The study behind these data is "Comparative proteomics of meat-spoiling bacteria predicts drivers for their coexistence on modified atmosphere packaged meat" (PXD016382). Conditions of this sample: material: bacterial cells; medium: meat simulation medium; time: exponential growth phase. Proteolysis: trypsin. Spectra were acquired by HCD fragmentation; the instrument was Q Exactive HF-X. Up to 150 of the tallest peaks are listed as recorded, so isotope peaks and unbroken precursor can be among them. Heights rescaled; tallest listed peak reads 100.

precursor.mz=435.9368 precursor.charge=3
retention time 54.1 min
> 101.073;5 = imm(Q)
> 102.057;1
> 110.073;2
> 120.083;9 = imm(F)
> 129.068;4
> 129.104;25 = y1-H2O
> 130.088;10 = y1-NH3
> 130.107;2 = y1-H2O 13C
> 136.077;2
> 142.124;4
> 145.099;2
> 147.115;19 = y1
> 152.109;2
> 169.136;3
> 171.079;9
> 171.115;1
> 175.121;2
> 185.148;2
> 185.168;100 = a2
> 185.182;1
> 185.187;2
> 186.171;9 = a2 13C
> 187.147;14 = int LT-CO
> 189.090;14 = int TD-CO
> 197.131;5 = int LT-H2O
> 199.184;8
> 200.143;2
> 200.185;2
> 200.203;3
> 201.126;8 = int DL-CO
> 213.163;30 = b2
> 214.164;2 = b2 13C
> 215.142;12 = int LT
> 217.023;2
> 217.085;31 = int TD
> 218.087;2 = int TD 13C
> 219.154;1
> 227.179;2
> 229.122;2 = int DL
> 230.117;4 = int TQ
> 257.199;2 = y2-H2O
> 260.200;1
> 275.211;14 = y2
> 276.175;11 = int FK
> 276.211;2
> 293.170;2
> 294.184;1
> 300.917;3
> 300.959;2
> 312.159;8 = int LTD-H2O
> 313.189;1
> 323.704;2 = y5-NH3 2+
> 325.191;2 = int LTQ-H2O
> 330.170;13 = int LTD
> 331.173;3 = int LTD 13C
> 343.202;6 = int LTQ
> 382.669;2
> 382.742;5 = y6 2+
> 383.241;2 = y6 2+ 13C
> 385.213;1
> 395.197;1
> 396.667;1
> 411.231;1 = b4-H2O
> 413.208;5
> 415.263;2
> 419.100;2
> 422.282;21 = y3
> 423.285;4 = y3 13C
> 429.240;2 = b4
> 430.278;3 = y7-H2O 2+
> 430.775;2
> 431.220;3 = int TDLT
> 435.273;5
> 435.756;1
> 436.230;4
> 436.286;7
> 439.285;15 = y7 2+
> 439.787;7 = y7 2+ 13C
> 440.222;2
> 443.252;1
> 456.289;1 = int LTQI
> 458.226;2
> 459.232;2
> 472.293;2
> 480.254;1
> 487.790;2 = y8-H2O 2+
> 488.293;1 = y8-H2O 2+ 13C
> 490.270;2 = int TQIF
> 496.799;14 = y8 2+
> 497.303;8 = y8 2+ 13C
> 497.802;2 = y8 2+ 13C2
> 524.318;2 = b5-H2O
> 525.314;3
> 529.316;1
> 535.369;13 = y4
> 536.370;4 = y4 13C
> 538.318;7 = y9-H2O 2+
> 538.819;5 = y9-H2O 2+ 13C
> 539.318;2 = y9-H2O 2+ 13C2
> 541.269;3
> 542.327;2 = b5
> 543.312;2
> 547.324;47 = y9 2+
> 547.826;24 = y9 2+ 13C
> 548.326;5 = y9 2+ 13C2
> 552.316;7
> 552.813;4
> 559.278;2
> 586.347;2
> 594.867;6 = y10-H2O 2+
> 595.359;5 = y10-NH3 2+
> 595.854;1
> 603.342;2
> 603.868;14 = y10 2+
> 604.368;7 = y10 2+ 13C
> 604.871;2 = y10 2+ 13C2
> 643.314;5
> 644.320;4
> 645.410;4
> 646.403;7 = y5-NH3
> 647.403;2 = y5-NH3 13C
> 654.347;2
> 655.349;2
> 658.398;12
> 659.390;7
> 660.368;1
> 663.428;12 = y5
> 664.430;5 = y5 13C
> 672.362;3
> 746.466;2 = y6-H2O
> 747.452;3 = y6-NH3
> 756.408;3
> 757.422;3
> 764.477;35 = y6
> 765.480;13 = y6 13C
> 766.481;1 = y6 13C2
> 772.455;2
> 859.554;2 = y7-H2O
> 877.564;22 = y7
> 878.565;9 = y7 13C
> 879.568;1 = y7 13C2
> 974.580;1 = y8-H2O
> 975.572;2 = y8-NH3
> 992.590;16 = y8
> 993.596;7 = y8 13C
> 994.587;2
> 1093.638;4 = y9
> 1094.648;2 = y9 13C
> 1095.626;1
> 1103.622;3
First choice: VLTDLTQIFKK (0.99)
Modified residues: none; Molecular formula: C61H104N14O17; Calculated mass: 1304.7704 Da; Precursor error: +13.9 ppm; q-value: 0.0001; Source protein: Phosphoesterase (ysnB, A0A1D2KT03); Position in protein: 159-169; Taxon: Brochothrix thermosphacta